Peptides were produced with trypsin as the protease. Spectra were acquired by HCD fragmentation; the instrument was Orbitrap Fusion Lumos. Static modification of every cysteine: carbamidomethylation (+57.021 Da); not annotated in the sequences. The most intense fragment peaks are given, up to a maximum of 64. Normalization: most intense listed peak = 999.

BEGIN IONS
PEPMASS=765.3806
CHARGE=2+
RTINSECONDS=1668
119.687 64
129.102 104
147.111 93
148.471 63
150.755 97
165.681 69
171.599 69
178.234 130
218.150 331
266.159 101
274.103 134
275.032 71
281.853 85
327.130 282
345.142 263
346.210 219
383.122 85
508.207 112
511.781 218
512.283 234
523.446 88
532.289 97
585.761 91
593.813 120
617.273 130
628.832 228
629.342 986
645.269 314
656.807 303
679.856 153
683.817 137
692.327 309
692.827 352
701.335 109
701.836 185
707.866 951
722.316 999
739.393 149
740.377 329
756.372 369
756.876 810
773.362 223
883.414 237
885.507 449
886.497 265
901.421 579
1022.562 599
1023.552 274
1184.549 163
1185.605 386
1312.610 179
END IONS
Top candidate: DGTAYHKQPWQAK
Posterior probability: 99%
Mods: none | Error: +2.9 ppm | Bond coverage: 11 of 12 | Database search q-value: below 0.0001 | Observed mass: 1528.747 Da | Residues whose order the peaks leave open: G2-T3
Ions assigned: 129.102 is y1-H2O, 147.111 is y1, 218.150 is y2, 266.159 is HK internal, 274.103 is b3, 327.130 is b4-H2O, 345.142 is b4, 346.210 is y3, 508.207 is b5, 511.781 is y8^2+, 512.283 is y8^2+ isotope, 532.289 is y4, 617.273 is a6, 628.832 is y10^2+, 629.342 is y5, 645.269 is b6, 656.807 is b11^2+, 683.817 is b12-NH3^2+, 692.327 is b12^2+, 692.827 is b12^2+ isotope, 707.866 is y12^2+, 740.377 is y6-NH3, 756.372 is p-H2O^2+, 756.876 is p-NH3^2+, 773.362 is b7, 883.414 is b8-H2O, 885.507 is y7, 901.421 is b8, 1022.562 is y8, 1184.549 is b10, 1185.605 is y9, 1312.610 is b11